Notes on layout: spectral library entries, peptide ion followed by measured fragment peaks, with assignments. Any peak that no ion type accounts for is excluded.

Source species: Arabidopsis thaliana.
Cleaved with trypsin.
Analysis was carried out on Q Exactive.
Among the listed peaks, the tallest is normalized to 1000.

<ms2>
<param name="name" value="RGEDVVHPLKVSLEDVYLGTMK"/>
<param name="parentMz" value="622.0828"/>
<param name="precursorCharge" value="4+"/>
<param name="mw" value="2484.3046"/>
<ions>
<p mz="397.201" intensity="550" ann="b7^2+"/>
<p mz="436.227" intensity="267" ann="y4"/>
<p mz="458.208" intensity="273" ann="b4"/>
<p mz="502.272" intensity="194" ann="b9^2+"/>
<p mz="549.317" intensity="467" ann="y5"/>
<p mz="558.967" intensity="902" ann="b15^3+"/>
<p mz="591.982" intensity="251" ann="b16^3+"/>
<p mz="606.844" intensity="177" ann="b11-18^2+"/>
<p mz="628.338" intensity="260" ann="a6"/>
<p mz="656.336" intensity="1000" ann="b6"/>
<p mz="659.357" intensity="210" ann="b12^2+"/>
<p mz="712.371" intensity="968" ann="y6"/>
<p mz="793.383" intensity="878" ann="b7"/>
<p mz="811.430" intensity="228" ann="y7"/>
<p mz="828.940" intensity="180" ann="b15-18^2+"/>
<p mz="837.947" intensity="497" ann="b15^2+"/>
<p mz="926.471" intensity="504" ann="y8"/>
<p mz="1255.620" intensity="215" ann="y11"/>
</ions>
</ms2>
Certainty: 0.99